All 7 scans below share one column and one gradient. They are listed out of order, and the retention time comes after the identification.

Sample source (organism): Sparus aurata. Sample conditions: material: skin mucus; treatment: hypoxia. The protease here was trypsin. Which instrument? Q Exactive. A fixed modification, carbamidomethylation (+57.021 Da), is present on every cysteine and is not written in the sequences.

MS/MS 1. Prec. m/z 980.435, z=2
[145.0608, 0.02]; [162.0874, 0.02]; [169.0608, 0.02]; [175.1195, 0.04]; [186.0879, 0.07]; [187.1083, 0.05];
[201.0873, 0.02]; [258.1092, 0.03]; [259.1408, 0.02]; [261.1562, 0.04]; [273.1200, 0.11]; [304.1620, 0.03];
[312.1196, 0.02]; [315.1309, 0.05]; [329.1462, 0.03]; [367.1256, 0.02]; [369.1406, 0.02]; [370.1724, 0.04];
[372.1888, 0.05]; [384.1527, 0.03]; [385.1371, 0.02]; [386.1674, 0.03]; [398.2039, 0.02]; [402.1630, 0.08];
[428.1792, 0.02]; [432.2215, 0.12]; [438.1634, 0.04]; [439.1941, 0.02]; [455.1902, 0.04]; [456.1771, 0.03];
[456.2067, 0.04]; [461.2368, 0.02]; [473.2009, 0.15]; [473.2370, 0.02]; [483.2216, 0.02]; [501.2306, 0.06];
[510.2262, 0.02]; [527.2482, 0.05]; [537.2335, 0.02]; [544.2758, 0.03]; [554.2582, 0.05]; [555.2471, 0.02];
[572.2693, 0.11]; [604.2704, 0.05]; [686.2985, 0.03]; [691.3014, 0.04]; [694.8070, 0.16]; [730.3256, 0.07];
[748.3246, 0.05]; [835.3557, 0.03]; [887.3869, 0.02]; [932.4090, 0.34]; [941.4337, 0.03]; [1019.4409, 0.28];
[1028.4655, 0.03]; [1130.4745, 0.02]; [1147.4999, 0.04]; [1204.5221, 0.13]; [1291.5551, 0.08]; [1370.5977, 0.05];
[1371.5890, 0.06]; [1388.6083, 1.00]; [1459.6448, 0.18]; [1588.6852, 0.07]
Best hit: VSGQEAPSGQSPSGSGDQER
How sure: 99%
Interpreted peaks:
y1 +R 175.1195
y2 +E 304.1620
y3 +Q 432.2215
y5 +GD 604.2704
y6 +S 691.3014
y7 +G 748.3246
y8 +S 835.3557
y9 +P 932.4090
y10 +S 1019.4409
y10++ 510.2262
y11 +Q 1147.4999
y12 +G 1204.5221
y13 +S 1291.5551
y14 +P 1388.6083
y14++ 694.8070
y15 +A 1459.6448
y15++ 730.3256
y16 +E 1588.6852
y18++ +GQ 887.3869
b2 +VS 187.1083
b4 +GQ 372.1888
b5 +E 501.2306
b6 +A 572.2693
b10 941.4337
b11 +S 1028.4655
y11-NH3 1130.4745
y14-H2O 1370.5977
y14-NH3 1371.5890
y14-NH3++ 686.2985
b5-H2O 483.2216
b6-H2O 554.2582
b6-NH3 555.2471
a5 473.2370
a6 544.2758
SG internal 145.0608
GQ internal 186.0879
EA internal 201.0873
QE internal 258.1092
SGQ internal 273.1200
GQE internal 315.1309
QEA internal 329.1462
PSGQ internal 370.1724
GQEA internal 386.1674
SGQE internal 402.1630
tR = 19.8 min

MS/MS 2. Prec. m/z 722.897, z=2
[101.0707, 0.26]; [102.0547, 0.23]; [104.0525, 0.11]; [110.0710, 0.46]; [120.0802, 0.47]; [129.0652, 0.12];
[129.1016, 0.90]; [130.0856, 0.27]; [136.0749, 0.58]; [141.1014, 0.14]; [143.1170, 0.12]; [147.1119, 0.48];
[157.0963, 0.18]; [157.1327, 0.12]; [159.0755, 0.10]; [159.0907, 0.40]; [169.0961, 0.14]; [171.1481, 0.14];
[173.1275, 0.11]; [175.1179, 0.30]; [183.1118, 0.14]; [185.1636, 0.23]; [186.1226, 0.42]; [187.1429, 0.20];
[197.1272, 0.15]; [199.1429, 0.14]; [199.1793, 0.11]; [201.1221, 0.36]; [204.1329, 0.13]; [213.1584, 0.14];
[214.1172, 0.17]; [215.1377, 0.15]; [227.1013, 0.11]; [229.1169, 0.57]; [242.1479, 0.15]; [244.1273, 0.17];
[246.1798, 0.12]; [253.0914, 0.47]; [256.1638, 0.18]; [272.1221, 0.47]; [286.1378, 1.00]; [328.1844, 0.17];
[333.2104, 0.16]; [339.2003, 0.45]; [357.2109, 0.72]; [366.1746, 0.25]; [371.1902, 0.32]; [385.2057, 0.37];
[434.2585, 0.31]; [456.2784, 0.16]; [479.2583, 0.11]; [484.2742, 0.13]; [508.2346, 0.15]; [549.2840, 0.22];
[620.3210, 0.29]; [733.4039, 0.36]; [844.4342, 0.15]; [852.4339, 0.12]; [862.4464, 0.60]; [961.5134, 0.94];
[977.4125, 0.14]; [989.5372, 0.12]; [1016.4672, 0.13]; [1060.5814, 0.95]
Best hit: LDGVVVELADTSVK
How sure: 99%
Interpreted peaks:
y1 +K 147.1119
y2 +V 246.1798
y3 +S 333.2104
y4 +T 434.2585
y5 +D 549.2840
y6 +A 620.3210
y7 +L 733.4039
y8 +E 862.4464
y9 +V 961.5134
y10 +V 1060.5814
b2 +LD 229.1169
b3 +G 286.1378
b4 +V 385.2057
b5 +V 484.2742
y1-H2O 129.1016
y1-NH3 130.0856
y8-H2O 844.4342
a2 201.1221
a4 357.2109
a5 456.2784
GVV internal 256.1638
DGV internal 272.1221
VVE internal 328.1844
DGVV internal 371.1902
immonium E 102.0547
tR = 104.0 min

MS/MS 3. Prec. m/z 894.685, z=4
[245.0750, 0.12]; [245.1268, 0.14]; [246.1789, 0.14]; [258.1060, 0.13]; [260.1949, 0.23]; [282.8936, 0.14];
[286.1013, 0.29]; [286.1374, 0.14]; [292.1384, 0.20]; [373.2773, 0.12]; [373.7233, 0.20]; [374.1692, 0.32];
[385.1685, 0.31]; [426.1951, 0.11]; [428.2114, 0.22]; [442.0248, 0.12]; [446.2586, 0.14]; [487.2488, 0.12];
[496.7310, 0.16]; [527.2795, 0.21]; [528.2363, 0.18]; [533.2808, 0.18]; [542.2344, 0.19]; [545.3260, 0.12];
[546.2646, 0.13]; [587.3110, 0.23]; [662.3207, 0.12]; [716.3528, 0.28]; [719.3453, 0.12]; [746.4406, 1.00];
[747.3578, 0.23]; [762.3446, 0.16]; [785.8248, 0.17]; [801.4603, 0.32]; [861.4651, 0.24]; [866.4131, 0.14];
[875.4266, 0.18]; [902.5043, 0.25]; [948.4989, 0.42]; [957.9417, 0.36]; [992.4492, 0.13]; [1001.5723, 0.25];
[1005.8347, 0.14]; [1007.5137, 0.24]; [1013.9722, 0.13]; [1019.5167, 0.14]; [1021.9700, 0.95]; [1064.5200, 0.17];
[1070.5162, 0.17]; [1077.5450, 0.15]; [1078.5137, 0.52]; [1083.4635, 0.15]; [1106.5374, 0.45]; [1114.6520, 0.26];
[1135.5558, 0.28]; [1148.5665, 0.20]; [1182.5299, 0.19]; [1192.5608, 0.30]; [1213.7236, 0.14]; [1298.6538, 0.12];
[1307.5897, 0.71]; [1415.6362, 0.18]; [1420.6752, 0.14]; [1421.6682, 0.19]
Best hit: PGHLQEGFGCVVTNRFDQLLDDESDPFEILK
How sure: 99%
Interpreted peaks:
y2 +LK 260.1949
y3 +I 373.2773
y6 +PFE 746.4406
y6++ 373.7233
y7 +D 861.4651
y8 +S 948.4989
y9 +E 1077.5450
y10 +D 1192.5608
y11 +D 1307.5897
y12 +L 1420.6752
b3 +PGH 292.1384
b5 +LQ 533.2808
b6 +E 662.3207
b7 +G 719.3453
b8 +F 866.4131
b10 +GC 1083.4635
b10++ 542.2344
b11 +V 1182.5299
b17++ 957.9417
b18++ +Q 1021.9700
b19++ +L 1078.5137
b25++ 1415.6362
DE internal 245.0750
PF internal 245.1268
QE internal 258.1060
PFE internal 374.1692
LQEG internal 428.2114
PFEI internal 487.2488
y12 M+1 1421.6682
tR = 154.3 min

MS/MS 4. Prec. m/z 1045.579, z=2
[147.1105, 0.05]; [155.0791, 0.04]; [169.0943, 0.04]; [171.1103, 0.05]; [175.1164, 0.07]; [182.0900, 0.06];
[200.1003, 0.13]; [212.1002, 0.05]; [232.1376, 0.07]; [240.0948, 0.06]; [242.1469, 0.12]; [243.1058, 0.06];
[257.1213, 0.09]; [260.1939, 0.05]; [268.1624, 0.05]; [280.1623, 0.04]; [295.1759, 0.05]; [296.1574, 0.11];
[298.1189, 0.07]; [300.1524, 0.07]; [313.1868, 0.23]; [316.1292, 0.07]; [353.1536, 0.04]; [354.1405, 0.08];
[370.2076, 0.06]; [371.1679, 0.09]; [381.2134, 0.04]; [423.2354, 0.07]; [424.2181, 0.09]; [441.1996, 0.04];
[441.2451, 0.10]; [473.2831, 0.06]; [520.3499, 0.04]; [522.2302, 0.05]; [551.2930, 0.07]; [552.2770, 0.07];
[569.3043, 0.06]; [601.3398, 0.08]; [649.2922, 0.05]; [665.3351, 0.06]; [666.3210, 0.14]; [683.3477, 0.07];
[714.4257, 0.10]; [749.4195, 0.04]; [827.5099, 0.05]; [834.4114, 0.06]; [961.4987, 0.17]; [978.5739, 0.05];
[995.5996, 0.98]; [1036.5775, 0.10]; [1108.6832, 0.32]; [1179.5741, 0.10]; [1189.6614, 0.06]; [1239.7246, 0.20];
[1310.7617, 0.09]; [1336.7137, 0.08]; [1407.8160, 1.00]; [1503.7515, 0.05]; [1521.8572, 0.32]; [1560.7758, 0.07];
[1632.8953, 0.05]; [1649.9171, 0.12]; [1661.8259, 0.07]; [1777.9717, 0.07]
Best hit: QAIQQNPAMLPALLQQLGR
How sure: 99%
Interpreted peaks:
y1 +R 175.1164
y2 +G 232.1376
y4 +QL 473.2831
y5 +Q 601.3398
y6 +L 714.4257
y7 +L 827.5099
y9 +PA 995.5996
y10 +L 1108.6832
y11 +M 1239.7246
y12 +A 1310.7617
y13 +P 1407.8160
y14 +N 1521.8572
y15 +Q 1649.9171
y16 +Q 1777.9717
b2 +QA 200.1003
b3 +I 313.1868
b4 +Q 441.2451
b5 +Q 569.3043
b6 +N 683.3477
y9-NH3 978.5739
y15-NH3 1632.8953
b2-H2O 182.0900
b3-H2O 295.1759
b3-NH3 296.1574
b4-H2O 423.2354
b4-NH3 424.2181
b5-H2O 551.2930
b5-NH3 552.2770
b6-H2O 665.3351
b6-NH3 666.3210
b8-NH3 834.4114
prec-H2O++ 1036.5775
IQQ internal 370.2076
QQN internal 371.1679
tR = 143.5 min

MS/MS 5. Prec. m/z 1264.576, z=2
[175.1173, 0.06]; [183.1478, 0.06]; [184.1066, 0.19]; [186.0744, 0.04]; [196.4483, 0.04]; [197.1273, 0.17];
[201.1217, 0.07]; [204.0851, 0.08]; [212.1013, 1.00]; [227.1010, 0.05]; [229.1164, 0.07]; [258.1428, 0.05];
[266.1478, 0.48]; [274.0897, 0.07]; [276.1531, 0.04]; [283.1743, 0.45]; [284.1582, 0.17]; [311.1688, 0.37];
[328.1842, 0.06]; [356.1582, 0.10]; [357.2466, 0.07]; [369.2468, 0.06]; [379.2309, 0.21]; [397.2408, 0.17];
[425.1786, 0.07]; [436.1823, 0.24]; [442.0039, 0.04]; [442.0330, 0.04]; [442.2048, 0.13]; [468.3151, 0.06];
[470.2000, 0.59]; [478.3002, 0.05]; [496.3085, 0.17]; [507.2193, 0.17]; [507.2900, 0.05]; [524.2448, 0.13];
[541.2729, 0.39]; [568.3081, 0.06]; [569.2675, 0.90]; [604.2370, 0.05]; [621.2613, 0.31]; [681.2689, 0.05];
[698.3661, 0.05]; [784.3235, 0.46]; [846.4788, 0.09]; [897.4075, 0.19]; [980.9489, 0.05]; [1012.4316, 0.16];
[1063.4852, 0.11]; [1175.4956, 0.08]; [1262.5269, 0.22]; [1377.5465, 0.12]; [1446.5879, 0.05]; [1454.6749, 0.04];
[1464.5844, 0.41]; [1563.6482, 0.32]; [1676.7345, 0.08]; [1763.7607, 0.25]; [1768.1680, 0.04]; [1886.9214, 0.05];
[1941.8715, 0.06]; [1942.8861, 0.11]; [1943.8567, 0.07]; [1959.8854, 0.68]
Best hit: [-17.0265]-QFPNVPVSIVSDSYDIYNACEK
How sure: 90%
Interpreted peaks:
y2 +EK 276.1531
y3 +C 436.1823
y4 +A 507.2193
y5 +N 621.2613
y6 +Y 784.3235
y7 +I 897.4075
y8 +D 1012.4316
y9 +Y 1175.4956
y10 +S 1262.5269
y11 +D 1377.5465
y12 +S 1464.5844
y13 +V 1563.6482
y14 +I 1676.7345
y15 +S 1763.7607
y17 +PV 1959.8854
b3 +[-17.0265]-QFP 356.1582
b4 +N 470.2000
b5 +V 569.2675
y2-H2O 258.1428
y5-NH3 604.2370
y17-H2O 1941.8715
a4 442.2048
a5 541.2729
PN-CO internal 184.1066
VP internal 197.1273
SI internal 201.1217
PN internal 212.1013
DI internal 229.1164
PVS-H2O internal 266.1478
PVS internal 284.1582
PNV internal 311.1688
PVSI internal 397.2408
PVSIV internal 496.3085
PNVPV internal 507.2900
y17-H2O M+1 1942.8861
tR = 148.8 min

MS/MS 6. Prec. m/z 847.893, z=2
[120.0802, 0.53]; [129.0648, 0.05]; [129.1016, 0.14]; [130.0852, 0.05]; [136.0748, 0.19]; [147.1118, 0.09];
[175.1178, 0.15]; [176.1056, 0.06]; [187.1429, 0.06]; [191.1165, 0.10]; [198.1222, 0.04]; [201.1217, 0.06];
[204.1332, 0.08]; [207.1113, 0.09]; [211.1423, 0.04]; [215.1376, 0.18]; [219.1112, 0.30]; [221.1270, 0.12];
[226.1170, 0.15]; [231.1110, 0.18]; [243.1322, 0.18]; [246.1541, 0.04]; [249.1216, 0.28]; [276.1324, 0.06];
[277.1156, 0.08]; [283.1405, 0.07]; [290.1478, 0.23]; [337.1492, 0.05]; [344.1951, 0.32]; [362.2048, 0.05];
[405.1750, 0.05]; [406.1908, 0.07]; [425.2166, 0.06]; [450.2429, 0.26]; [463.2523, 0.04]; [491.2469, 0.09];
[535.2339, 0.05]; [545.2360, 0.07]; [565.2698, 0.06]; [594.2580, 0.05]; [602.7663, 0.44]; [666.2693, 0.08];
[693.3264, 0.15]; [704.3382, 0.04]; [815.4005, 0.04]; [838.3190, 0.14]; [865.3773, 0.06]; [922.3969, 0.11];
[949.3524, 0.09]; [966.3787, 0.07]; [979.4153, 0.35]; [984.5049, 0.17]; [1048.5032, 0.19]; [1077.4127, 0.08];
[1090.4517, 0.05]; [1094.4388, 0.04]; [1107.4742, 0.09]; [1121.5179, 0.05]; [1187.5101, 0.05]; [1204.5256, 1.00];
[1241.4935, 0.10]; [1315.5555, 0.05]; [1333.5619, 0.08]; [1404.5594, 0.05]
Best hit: FTIEPQGGGDQDGFAR
How sure: 99%
Interpreted peaks:
y1 +R 175.1178
y2 +A 246.1541
y4 +GF 450.2429
y5 +D 565.2698
y6 +Q 693.3264
y8 +GD 865.3773
y9 +G 922.3969
y10 +G 979.4153
y11 +Q 1107.4742
y12 +P 1204.5256
y12++ 602.7663
y13 +E 1333.5619
b2 +FT 249.1216
b3 +I 362.2048
b4 +E 491.2469
y11-NH3 1090.4517
y11-H2O++ 545.2360
y12-NH3 1187.5101
y12-NH3++ 594.2580
y13-H2O 1315.5555
b2-H2O 231.1110
b3-H2O 344.1951
a2 221.1270
a4 463.2523
TI-CO internal 187.1429
FA-CO internal 191.1165
PQ-CO internal 198.1222
TI internal 215.1376
FA internal 219.1112
PQ internal 226.1170
IE internal 243.1322
GFA internal 276.1324
PQG internal 283.1405
immonium F 120.0802
tR = 79.1 min

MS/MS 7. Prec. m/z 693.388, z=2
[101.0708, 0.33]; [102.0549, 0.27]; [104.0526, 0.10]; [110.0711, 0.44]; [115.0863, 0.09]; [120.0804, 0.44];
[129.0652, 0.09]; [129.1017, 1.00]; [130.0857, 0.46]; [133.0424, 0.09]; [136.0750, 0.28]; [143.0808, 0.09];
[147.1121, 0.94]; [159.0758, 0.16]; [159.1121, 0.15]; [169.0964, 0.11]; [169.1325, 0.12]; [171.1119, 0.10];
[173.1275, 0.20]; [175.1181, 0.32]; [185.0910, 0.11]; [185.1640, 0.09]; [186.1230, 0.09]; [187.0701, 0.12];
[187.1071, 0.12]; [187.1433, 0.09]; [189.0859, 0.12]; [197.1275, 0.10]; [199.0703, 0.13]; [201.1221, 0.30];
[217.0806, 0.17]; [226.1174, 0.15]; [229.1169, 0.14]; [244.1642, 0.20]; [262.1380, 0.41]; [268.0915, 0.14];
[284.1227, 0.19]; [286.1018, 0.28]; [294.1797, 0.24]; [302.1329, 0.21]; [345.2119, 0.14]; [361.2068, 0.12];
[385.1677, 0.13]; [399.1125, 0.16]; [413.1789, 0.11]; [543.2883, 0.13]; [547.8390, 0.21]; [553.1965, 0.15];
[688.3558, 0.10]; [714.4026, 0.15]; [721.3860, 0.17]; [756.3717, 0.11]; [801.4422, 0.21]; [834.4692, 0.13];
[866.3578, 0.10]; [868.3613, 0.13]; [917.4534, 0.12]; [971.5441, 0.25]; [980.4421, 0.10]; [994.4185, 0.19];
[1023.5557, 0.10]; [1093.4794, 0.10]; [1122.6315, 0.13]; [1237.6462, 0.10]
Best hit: VSDIGILQQSPTK
How sure: 99%
Interpreted peaks:
y1 +K 147.1121
y3 +PT 345.2119
y6 +QQS 688.3558
y7 +L 801.4422
y9 +GI 971.5441
b2 +VS 187.1071
b3 +D 302.1329
y1-H2O 129.1017
y1-NH3 130.0857
b2-H2O 169.0964
b3-H2O 284.1227
a2 159.1121
immonium Q 101.0708
tR = 66.2 min